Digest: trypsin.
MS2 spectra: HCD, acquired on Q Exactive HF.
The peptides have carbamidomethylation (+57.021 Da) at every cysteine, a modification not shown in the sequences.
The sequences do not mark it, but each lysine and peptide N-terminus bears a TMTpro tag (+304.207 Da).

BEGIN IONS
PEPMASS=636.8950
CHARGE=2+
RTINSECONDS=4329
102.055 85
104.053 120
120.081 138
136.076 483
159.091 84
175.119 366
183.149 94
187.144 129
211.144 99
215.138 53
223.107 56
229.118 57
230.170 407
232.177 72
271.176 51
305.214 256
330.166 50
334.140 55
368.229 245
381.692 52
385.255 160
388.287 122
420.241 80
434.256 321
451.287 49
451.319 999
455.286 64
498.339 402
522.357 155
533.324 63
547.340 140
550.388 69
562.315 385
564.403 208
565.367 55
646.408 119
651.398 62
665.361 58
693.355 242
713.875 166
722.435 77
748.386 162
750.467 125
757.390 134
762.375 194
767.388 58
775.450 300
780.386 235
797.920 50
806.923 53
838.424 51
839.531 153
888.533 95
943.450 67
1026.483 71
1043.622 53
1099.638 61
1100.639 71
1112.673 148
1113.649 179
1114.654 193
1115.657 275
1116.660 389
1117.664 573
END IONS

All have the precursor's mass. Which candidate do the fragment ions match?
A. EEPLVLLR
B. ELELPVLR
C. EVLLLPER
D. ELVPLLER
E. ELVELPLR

E
Matched b and y ions by option: 3 for A, 4 for B, 5 for C, 5 for D and 9 for E.

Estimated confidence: 98%
Fragment annotation:
y(1) 175.12
y(3) 385.26
y(4) 498.34
y(7) 839.53
b(1) 434.26
b(2) 547.34
b(3) 646.41
b(4) 775.45
b(5) 888.53
y(2)-NH3 271.18
y(3)-NH3 368.23
LVEL internal 455.29
Imm-E 102.06
intact tag 305.21